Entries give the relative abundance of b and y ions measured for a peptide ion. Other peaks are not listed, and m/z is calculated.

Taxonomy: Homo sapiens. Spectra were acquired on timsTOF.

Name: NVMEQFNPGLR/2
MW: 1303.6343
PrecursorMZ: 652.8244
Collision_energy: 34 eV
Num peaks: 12
345.159 579 b(3)
345.224 604 y(3)
442.277 140 y(4)
474.202 57 b(4)
556.320 999 y(5)
602.260 261 b(5)
703.389 382 y(6)
749.329 318 b(6)
831.447 547 y(7)
863.372 509 b(7)
960.490 834 y(8)
1091.530 732 y(9)

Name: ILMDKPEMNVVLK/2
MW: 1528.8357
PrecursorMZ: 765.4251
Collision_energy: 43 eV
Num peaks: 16
260.197 660 y(2)
358.216 550 b(3)
359.265 431 y(3)
473.243 440 b(4)
572.377 293 y(5)
601.338 486 b(5)
698.391 578 b(6)
703.417 889 y(6)
832.460 889 y(7)
929.512 733 y(8)
958.474 202 b(8)
1057.607 385 y(9)
1072.517 999 b(9)
1171.585 495 b(10)
1270.653 559 b(11)
1303.675 586 y(11)

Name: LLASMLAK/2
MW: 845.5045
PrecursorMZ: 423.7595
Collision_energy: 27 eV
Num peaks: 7
331.234 460 y(3)
462.274 382 y(4)
516.285 118 b(5)
549.307 640 y(5)
620.344 999 y(6)
629.369 337 b(6)
733.428 382 y(7)

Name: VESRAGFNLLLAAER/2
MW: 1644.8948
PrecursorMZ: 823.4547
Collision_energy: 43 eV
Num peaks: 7
446.236 356 y(4)
559.320 431 y(5)
672.404 999 y(6)
785.488 454 y(7)
861.421 538 b(8)
974.505 144 b(9)
1087.589 333 b(10)

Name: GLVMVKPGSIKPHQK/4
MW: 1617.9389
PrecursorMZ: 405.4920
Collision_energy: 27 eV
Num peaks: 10
412.230 762 y(3)
496.288 999 y(9)++
500.290 168 b(5)
509.283 534 y(4)
560.335 648 y(10)++
609.870 564 y(11)++
750.462 648 y(6)
837.494 366 y(7)
894.516 412 y(8)
991.568 69 y(9)

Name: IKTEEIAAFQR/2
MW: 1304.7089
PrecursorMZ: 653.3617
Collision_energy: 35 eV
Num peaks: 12
242.186 703 b(2)
450.246 584 y(3)
521.283 999 y(4)
592.320 584 y(5)
601.319 449 b(5)
705.404 804 y(6)
714.403 372 b(6)
785.440 313 b(7)
834.447 677 y(7)
963.489 152 y(8)
1064.537 550 y(9)
1192.632 212 y(10)

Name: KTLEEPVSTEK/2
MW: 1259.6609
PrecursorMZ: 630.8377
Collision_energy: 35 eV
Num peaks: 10
464.235 672 y(4)
601.319 262 b(5)
660.356 999 y(6)
789.399 480 y(7)
797.440 142 b(7)
884.472 284 b(8)
918.441 279 y(8)
1031.526 355 y(9)
1114.563 257 b(10)
1132.573 115 y(10)